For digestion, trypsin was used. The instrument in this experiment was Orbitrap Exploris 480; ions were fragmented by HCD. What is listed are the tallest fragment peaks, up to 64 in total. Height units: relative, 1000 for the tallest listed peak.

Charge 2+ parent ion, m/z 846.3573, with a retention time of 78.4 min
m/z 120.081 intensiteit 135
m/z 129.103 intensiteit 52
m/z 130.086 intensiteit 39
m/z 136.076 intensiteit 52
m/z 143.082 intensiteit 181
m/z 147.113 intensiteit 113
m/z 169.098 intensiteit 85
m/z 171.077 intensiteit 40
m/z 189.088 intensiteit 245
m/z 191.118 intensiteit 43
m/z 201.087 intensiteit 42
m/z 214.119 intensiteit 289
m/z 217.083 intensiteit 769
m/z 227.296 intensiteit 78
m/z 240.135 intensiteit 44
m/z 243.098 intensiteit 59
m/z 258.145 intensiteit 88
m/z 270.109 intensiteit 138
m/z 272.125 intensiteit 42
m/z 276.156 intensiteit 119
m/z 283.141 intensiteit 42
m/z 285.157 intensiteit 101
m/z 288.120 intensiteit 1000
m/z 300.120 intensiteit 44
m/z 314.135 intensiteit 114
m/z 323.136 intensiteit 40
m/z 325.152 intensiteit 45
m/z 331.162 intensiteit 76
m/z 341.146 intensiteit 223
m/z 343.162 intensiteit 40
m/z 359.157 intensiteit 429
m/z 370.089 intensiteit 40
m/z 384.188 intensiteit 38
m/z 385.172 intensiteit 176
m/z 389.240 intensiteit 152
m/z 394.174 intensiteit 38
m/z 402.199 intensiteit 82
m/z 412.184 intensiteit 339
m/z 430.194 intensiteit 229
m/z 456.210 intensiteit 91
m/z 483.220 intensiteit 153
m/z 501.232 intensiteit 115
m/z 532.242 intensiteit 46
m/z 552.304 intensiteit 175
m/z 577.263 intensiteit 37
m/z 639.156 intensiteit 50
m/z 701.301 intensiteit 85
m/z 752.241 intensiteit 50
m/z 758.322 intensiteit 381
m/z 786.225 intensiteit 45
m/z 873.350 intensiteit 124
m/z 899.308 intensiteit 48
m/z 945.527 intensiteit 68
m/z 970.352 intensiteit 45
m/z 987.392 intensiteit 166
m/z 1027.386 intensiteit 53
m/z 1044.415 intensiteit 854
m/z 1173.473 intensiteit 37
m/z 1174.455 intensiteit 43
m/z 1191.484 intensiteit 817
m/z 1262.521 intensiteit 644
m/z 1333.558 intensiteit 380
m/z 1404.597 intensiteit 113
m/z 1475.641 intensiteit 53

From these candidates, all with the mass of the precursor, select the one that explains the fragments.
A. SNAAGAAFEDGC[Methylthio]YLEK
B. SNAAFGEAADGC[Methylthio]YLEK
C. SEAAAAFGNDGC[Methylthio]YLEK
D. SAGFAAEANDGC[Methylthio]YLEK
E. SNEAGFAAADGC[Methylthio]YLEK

C
In terms of matched b and y ions, the counts are 7 for A, 7 for B, 19 for C, 8 for D and 7 for E.

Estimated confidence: 0.99
What each peak is: 147.113: y1 +K, 276.156: y2 +E, 389.240: y3 +L, 552.304: y4 +Y, 701.301: y5 +C[Methylthio], 758.322: y6 +G, 873.350: y7 +D, 987.392: y8 +N, 1044.415: y9 +G, 1191.484: y10 +F, 1262.521: y11 +A, 1333.558: y12 +A, 1404.597: y13 +A, 1475.641: y14 +A, 217.083: b2 +SE, 288.120: b3 +A, 359.157: b4 +A, 430.194: b5 +A, 501.232: b6 +A, 129.103: y1-18, 130.086: y1-17, 258.145: y2-18, 1027.386: y9-17, 1173.473: y10-18, 1174.455: y10-17, 270.109: b3-18, 341.146: b4-18, 412.184: b5-18, 483.220: b6-18, 189.088: a2, 331.162: a4, 402.199: a5, 143.082: int AA, 201.087: int EA, 214.119: int AAA, 272.125: int EAA, 285.157: int AAAA, 343.162: int EAAA, 370.089: int GC[Methylthio]Y, 120.081: imm. F, 136.076: imm. Y